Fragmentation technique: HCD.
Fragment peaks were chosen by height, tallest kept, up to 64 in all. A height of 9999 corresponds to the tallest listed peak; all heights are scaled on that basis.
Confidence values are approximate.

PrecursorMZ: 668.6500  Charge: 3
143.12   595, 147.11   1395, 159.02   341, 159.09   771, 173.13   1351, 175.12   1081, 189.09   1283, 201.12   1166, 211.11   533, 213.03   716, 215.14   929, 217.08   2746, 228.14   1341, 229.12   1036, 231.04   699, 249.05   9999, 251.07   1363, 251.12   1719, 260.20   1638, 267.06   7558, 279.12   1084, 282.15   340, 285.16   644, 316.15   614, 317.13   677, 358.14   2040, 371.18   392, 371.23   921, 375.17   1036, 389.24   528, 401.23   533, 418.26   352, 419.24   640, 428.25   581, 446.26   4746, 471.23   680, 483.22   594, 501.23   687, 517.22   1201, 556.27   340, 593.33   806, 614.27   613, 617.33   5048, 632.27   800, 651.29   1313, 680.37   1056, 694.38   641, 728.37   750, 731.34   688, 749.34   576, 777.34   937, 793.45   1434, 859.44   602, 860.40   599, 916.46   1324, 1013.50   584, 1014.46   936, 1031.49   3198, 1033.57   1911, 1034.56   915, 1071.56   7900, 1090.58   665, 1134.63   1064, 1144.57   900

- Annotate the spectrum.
  147.11 is y1 | 260.20 is y2 | 389.24 is y3 | 617.33 is y5 | 859.44 is y7 | 916.46 is y8 | 1031.49 is y9 | 1144.57 is y10 | 217.08 is b2 | 316.15 is b3 | 501.23 is b5 | 632.27 is b6 | 731.34 is b7 | 371.23 is y3-H2O | 728.37 is y6-NH3 | 1014.46 is y9-NH3 | 483.22 is b5-H2O | 614.27 is b6-H2O | 189.09 is a2 | 285.16 is internal VQG | 317.13 is internal QGM | 358.14 is internal PME | 471.23 is internal PMEI

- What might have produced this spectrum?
  SEVQGMVELN(deam)GNQPMEIK (prob. 99%)